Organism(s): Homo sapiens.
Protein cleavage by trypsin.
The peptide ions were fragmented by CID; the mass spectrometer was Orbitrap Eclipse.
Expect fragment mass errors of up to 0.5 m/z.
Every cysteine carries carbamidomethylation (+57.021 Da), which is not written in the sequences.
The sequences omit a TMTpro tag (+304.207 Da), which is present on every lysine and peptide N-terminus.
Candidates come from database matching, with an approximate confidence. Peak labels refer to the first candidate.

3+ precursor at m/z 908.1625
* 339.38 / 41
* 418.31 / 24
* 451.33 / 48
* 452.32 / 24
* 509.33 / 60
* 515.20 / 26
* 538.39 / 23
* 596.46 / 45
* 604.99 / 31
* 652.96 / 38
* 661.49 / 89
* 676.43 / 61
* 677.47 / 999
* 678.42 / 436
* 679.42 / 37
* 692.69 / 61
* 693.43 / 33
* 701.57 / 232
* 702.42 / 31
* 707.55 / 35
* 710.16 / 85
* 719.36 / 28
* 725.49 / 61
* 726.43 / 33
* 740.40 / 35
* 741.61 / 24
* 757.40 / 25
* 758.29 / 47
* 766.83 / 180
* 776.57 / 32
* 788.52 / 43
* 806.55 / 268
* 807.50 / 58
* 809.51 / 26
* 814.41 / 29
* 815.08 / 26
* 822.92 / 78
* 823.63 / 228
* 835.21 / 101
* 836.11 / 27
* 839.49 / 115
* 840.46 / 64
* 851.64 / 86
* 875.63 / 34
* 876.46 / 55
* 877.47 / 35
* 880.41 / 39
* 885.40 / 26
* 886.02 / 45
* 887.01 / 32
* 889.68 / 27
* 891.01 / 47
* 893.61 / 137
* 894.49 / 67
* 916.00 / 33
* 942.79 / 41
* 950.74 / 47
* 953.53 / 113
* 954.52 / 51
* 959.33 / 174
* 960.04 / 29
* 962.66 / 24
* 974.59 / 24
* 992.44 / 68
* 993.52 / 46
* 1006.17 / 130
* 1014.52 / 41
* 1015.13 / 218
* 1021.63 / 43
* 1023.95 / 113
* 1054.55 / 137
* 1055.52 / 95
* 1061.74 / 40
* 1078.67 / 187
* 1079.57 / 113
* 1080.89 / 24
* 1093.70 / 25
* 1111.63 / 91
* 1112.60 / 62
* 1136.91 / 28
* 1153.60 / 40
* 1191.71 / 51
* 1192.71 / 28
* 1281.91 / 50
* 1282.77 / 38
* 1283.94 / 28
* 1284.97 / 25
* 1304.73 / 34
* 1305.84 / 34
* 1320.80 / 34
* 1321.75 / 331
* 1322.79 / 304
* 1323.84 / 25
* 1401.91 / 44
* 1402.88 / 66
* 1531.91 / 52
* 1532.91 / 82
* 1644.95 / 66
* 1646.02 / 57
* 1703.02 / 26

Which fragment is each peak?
[(451.33, "y1 +K"), (677.47, "y3 +PE"), (806.55, "y4 +E"), (893.61, "y5 +S"), (1021.63, "y6 +Q"), (1078.67, "y7 +G"), (1191.71, "y8 +L"), (1401.91, "y10 +PL"), (701.57, "y10(2+)"), (835.21, "y13(2+) +GPL"), (740.40, "b3 +FCQ"), (839.49, "b4 +V"), (953.53, "b5 +N"), (1054.55, "b6 +T"), (1111.63, "b7 +G"), (1321.75, "b9 +PL"), (661.49, "b9(2+)"), (710.16, "b10(2+) +P"), (1531.91, "b11 +L"), (766.83, "b11(2+)"), (1644.95, "b12 +L"), (851.64, "b13(2+) +G"), (959.33, "b15(2+) +QS"), (1023.95, "b16(2+) +E"), (788.52, "y4-H2O"), (875.63, "y5-H2O"), (1093.70, "b7-H2O"), (678.42, "y3 iso1"), (807.50, "y4 iso1"), (840.46, "b4 iso1"), (894.49, "y5 iso1"), (954.52, "b5 iso1"), (1055.52, "b6 iso1"), (1079.57, "y7 iso1"), (1112.60, "b7 iso1"), (1192.71, "y8 iso1"), (1322.79, "b9 iso1"), (1646.02, "b12 iso1")]

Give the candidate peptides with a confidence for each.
{"FCQVNTGPLPLLGQSEPEK": "99%"}